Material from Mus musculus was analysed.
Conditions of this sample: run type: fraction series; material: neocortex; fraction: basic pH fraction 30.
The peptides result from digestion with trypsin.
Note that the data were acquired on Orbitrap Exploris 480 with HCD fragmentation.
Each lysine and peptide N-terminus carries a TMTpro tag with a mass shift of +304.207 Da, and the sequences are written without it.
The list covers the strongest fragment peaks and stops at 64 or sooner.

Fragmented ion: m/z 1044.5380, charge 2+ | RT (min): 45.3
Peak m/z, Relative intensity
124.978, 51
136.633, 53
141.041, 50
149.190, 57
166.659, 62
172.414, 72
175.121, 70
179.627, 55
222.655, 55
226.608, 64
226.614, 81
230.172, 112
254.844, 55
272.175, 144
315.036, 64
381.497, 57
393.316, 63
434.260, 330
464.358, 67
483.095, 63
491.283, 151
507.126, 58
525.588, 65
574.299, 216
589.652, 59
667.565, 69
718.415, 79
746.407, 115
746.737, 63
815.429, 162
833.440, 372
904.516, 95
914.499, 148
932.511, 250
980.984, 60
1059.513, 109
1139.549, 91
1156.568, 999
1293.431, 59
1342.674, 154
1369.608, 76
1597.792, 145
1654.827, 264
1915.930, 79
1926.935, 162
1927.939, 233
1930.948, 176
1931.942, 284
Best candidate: EGPSASVPPTASEGSSAPR
Confidence: 99%
Precursor mass error: +7.6 ppm
Intensity explained: 61%
Cleavages seen: 9 of 18
Source protein: Melanoma-associated antigen E1 (Magee1, Q6PCZ4)
Protein positions: 64-82
Neutral mass: 2087.061 Da
Assigned peaks: y1 = 175.121 | y2 = 272.175 | b1 = 434.260 | b2 = 491.283 | y6 = 574.299 | a5 = 718.415 | b5 = 746.407 | b6-18 = 815.429 | b6 = 833.440 | a7 = 904.516 | b7-18 = 914.499 | b7 = 932.511 | y11 = 1059.513 | y12-17 = 1139.549 | y12 = 1156.568 | y14 = 1342.674 | y17 = 1597.792 | y18 = 1654.827